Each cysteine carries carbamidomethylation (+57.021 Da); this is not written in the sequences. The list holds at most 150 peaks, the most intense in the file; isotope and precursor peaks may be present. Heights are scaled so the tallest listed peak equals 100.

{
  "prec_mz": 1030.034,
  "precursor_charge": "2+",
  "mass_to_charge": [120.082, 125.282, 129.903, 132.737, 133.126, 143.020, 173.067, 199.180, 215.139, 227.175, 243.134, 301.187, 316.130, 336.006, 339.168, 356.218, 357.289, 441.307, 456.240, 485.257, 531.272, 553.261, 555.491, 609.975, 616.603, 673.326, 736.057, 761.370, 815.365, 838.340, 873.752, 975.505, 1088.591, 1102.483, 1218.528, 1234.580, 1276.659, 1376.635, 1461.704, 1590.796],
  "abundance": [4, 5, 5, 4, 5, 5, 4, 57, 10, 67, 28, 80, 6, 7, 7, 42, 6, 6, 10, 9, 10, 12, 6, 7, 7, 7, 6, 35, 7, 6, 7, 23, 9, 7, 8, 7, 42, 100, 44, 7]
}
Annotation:
m/z 301.187: y3
m/z 531.272: y5
m/z 761.370: y7
m/z 975.505: y9
m/z 1088.591: y10
m/z 1276.659: y12
m/z 1461.704: y14
m/z 1590.796: y15
m/z 227.175: b2
m/z 356.218: b3
m/z 199.180: a2
m/z 215.139: int. LT
m/z 243.134: int. LE
Candidate: LLELEGQGMLTITETEPGK [99%]
Elemental formula: C89H151N21O32S | Cleavages seen: 10 of 18 | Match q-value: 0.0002 | From protein: Dipeptidyl peptidase 3 (LOC113495042, A0A7E5VMK3) | Neutral mass: 2058.053 Da | Order not fixed by the main ion series: G6-Q7, G8-M9, T11-I12, T13-E14, T15-E16, P17-K19

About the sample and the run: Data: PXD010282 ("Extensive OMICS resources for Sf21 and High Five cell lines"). The study's record names Spodoptera frugiperda and Trichoplusia ni. Experimental condition: strain: High Five; material: cells; extract: tryptic peptides, high pH reversed-phase prefractionated; method: MaxQuant Andromeda peak list, HCD FTMS. The peptides come from proteins digested with trypsin. Fragment peaks have been charge-reduced to 1+ wherever their charge could be determined.